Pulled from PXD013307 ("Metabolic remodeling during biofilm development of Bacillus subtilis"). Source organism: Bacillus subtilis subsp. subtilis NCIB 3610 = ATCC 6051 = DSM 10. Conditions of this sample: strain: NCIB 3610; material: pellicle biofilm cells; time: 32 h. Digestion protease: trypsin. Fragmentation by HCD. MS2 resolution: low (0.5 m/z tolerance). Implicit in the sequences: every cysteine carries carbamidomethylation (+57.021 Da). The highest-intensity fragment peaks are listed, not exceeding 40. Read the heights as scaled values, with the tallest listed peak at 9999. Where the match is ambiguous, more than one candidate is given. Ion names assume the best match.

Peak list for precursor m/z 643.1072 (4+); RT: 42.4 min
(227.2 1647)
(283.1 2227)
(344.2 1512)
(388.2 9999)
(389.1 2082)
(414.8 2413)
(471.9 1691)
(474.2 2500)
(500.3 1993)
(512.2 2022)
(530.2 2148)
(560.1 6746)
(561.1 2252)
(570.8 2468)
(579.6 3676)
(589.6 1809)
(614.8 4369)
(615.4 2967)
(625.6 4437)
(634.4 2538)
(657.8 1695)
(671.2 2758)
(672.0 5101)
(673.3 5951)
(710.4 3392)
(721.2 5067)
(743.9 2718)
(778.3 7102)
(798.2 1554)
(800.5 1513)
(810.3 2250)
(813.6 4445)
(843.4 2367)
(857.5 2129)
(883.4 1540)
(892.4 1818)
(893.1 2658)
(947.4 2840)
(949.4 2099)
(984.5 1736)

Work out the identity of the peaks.
y4 at 388.2, y4 isotope at 389.1, b8^2 at 474.2, y6 at 560.1, y6 isotope at 561.1, b10^2 at 579.6, y14^2 or b11^2 at 614.8, y7 or b6 at 673.3, b13^2 at 721.2, b15^2 at 778.3, b7 at 810.3, b16^2 at 813.6, y9 at 843.4, b18-18^2 at 883.4, b18^2 at 892.4, b8 at 947.4, y20^2 or b19^2 at 949.4

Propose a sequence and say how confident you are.
RFQLAGHHPIALVGGATGLIGDPSGK (confident)

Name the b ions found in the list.
b7, b8, b10, b13, b15, b16 and b18.

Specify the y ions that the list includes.
y4, y6 and y9.

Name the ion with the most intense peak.
m/z 388.2 is identified as y4, representing the last 4 residues (PSGK), charge 1+.

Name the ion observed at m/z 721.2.
m/z 721.2 is labelled b13^2, which refers to the first 13 residues (RFQLAGHHPIALV), charge 2+.